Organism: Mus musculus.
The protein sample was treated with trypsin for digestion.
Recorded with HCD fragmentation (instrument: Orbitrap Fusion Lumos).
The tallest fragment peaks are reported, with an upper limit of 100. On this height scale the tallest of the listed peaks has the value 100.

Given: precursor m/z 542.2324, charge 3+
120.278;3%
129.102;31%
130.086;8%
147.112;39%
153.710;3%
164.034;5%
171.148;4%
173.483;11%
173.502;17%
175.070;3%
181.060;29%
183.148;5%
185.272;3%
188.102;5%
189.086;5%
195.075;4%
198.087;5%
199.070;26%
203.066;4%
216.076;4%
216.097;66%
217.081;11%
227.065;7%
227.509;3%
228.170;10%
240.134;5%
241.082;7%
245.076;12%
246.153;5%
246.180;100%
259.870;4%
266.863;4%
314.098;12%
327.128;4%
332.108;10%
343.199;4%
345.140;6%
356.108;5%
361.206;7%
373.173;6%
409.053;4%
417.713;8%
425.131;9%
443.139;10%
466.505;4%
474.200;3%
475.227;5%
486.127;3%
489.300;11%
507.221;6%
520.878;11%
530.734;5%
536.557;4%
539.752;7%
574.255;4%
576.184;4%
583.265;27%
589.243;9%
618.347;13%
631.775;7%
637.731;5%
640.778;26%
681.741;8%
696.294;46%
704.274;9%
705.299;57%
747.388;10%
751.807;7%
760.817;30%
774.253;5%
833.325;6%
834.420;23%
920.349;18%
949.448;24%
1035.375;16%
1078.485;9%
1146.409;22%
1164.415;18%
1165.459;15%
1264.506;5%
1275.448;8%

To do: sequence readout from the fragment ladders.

The precursor at m/z 542.2324, charge 3+, has a neutral mass of 1623.675 Da.

y series from the C-terminal end, starting value H2O + H+ (19.018):
y1 147.112: +128.094 = K
y2 246.180: +99.068 = V
y3 361.206: +115.026 = D
y4 489.300: +128.094 = K
y5 618.347: +129.047 = E
y6 747.388: +129.041 = E
y7 834.420: +87.032 = S
y8 949.448: +115.028 = D
y9 1078.485: +129.037 = E
Between the last y ion and the whole peptide (MH+): 546.20 = an unresolved gap

Reading from the N-terminal end, the b series starts at a proton (1.007):
b2 216.097: +215.090 = a gap that fits N + T, or Q + S (order open)
b3 345.140: +129.043 = E

b 345.140 plus y 1078.485 differs from the neutral mass plus two protons by 202.06 = a gap that fits A + M, or D + S (order open)

Reading, N- to C-terminus: [215.090 Da]E[202.06 Da]EDSEEKDVK (unresolved stretches are given as masses).

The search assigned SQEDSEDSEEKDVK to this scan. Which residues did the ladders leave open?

SQ weighs 215.091, for the gap of 215.090.
DS weighs 202.059, for the gap of 202.06.
Whole peptide: calculated 1623.675 Da, measured 1623.675.

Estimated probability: 0.99
Fragment annotation: 147.112 [y1] | 246.180 [y2] | 361.206 [y3] | 489.300 [y4] | 618.347 [y5] | 747.388 [y6] | 834.420 [y7] | 417.713 [y7(2+)] | 949.448 [y8] | 475.227 [y8(2+)] | 1078.485 [y9] | 539.752 [y9(2+)] | 583.265 [y10(2+)] | 640.778 [y11(2+)] | 705.299 [y12(2+)] | 216.097 [b2] | 345.140 [b3] | 129.102 [y1-H2O] | 130.086 [y1-NH3] | 228.170 [y2-H2O] | 343.199 [y3-H2O] | 574.255 [y10-H2O(2+)] | 631.775 [y11-H2O(2+)] | 696.294 [y12-H2O(2+)] | 760.817 [y13-NH3(2+)] | 198.087 [b2-H2O] | 199.070 [b2-NH3] | 327.128 [b3-H2O] | 443.139 [b4-NH3] | 774.253 [b7-NH3] | 681.741 [b12-NH3(2+)] | 188.102 [a2] | 536.557 [prec-NH3(3+)] | 175.070 [int DS-CO] | 189.086 [int SE-CO] | 203.066 [int DS] | 217.081 [int SE] | 227.065 [int ED-H2O] | 245.076 [int ED] | 314.098 [int EDS-H2O] | 332.108 [int EDS] | 373.173 [int EKD]